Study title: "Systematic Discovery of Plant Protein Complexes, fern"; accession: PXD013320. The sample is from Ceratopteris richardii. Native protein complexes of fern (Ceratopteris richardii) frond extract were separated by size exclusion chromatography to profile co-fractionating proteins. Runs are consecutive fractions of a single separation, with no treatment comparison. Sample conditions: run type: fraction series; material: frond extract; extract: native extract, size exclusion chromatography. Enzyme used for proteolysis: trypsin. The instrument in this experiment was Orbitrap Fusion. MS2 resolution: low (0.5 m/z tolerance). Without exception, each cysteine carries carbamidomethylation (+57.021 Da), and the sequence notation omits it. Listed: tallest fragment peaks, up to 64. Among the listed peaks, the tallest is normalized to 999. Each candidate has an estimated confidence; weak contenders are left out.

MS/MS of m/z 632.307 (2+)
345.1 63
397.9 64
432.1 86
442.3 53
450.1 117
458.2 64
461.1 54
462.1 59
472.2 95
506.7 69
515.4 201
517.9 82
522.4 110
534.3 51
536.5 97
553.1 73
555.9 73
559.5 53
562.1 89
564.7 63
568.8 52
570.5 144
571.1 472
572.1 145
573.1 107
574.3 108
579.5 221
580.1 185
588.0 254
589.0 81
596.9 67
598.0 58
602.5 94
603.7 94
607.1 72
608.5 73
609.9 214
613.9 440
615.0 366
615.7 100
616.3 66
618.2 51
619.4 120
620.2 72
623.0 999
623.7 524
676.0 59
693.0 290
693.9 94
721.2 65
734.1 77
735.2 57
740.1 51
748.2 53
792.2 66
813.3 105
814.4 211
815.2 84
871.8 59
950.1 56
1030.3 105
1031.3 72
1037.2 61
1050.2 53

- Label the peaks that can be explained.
  y4 at 450.1; y6 at 693.0; y7 at 792.2; y10 at 1037.2; b5 at 472.2; b6 at 571.1; b8 at 814.4; b10 at 1030.3; y3-H2O at 345.1; y4-H2O at 432.1; b6-H2O at 553.1; prec-H2O^2 at 623.0; b6 M+1 at 572.1; y6 M+1 at 693.9; b8 M+1 at 815.2; b10 M+1 at 1031.3

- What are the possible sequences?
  {"IISGTVDQSEQS": "confident"}

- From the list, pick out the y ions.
  y4, y6, y7 and y10.

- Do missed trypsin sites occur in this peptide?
  Zero.

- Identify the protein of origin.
  Ferredoxin (KP509_13G078000, A0A8T2TH41), residues 99 to 110.